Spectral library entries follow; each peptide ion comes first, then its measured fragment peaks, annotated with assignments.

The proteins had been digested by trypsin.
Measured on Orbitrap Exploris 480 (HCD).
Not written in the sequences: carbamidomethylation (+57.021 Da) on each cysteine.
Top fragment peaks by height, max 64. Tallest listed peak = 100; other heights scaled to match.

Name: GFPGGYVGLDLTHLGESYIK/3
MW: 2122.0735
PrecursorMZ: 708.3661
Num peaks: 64
120.081 80 imm F
127.087 16 int PG-CO
129.102 29 y1-H2O
130.086 34 y1-NH3
136.076 66 imm Y
147.113 55 y1
155.082 50 int PG
169.098 12
177.102 100 a2
199.181 29
205.098 12 b2
212.103 58 int PGG
227.176 26
228.969 18
257.124 14
260.196 24 y2
278.115 25 int GGY
286.141 9 int GLD
342.215 15
347.172 62
375.166 60 int PGGY
377.184 8 int GGYV
446.239 22
473.752 16 y8++
474.237 30 int PGGYV
510.292 15 y4
524.276 8 y9++
530.790 12
555.781 11
580.820 10 y10++
638.333 8 y11++
638.833 10 y11++ isotope
640.336 51 y18+++
644.337 9
694.875 8 y12++
696.357 63 y6
705.356 14 b14-H2O++
720.398 9
723.388 44 y13++
739.871 17
748.871 13
759.370 22
772.920 26 y14++
773.417 28 y14++ isotope
777.396 8
778.398 25
809.440 42 y7
816.409 8
833.480 18
882.959 15 y16++
883.455 19 y16++ isotope
892.486 9
911.472 41 y17++
946.505 46 y8
960.012 15
1047.579 50
1048.560 17
1059.566 36
1060.567 55
1160.644 16 y10
1189.618 14
1275.657 30 y11
1445.767 33 y13
1544.820 10 y14
Estimated confidence: 99%

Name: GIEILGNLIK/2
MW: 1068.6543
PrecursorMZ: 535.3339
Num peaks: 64
120.081 8
129.066 2
129.102 9 y1-H2O
130.051 2
130.087 7 y1-NH3
136.076 5
143.103 2
143.118 100 a2
147.113 14 y1
159.092 4
171.113 42 b2
172.072 4 int GN
175.119 5
185.165 7
187.071 2
187.144 3
197.128 8
199.181 3 int IL-CO
201.123 2
204.135 2
212.103 4
213.159 3
215.139 11 int IE-CO
227.068 2
227.175 3 int IL
228.134 2 int NL
228.972 9
230.114 2
239.175 2
243.133 7 int IE
245.076 3
257.163 2
260.197 10 y2
262.150 2
285.158 21 int LGN
300.155 25 b3
305.162 2
311.172 2
329.216 3 y6++
353.217 4
368.219 2
370.244 8
373.280 2 y3
385.244 2 a4
398.240 14 int ILGN
413.241 7 b4
466.309 2
483.329 3
487.327 4 y4
488.179 2
494.299 4
510.255 2
511.327 5
527.283 3
544.345 36 y5
595.305 2
612.374 2
622.358 4
623.348 2
640.376 5
657.428 32 y6
770.513 16 y7
881.551 4 y8-H2O
899.557 22 y8
Estimated confidence: 99%